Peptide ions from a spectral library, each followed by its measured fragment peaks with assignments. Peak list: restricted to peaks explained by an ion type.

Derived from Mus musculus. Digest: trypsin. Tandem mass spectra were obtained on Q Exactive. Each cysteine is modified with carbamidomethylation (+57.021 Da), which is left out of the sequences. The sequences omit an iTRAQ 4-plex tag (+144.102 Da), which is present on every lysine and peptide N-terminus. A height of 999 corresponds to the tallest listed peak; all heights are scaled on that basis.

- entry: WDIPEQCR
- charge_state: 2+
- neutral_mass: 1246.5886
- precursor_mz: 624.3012
101.071: 45 "imm(Q)"
112.087: 45 "imm(R-NH3)"
133.043: 46 "imm(C(cam))"
145.108: 406 "tag ion"
158.092: 119 "y1-NH3"
175.119: 505 "y1"
199.108: 47 "int(PE-CO)"
227.102: 77 "int(PE)"
318.122: 107 "y2-NH3"
331.189: 105 "b1"
335.149: 52 "y2"
355.160: 134 "int(PEQ)"
446.182: 58 "y3-NH3"
446.215: 954 "b2"
463.208: 235 "y3"
515.192: 52 "int(PEQC)"
531.305: 90 "a3"
559.300: 234 "b3"
672.277: 295 "y5-NH3"
689.304: 997 "y5"
785.361: 56 "y6-NH3"
802.387: 999 "y6"
917.415: 446 "y7"
P(correct): 0.99

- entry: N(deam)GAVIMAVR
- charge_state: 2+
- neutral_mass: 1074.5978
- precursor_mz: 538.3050
104.053: 73 "imm(M)"
145.108: 368 "tag ion"
158.092: 169 "y1-NH3"
175.119: 835 "y1"
257.161: 128 "y2-NH3"
260.136: 293 "b1"
328.197: 77 "y3-NH3"
360.201: 87 "a3"
388.195: 211 "b3"
459.269: 94 "a4"
476.265: 108 "y4"
487.264: 373 "b4"
589.350: 190 "y5"
600.348: 397 "b5"
688.421: 136 "y6"
731.389: 231 "b6"
759.450: 66 "y7"
802.419: 152 "b7"
816.476: 999 "y8"
P(correct): 0.99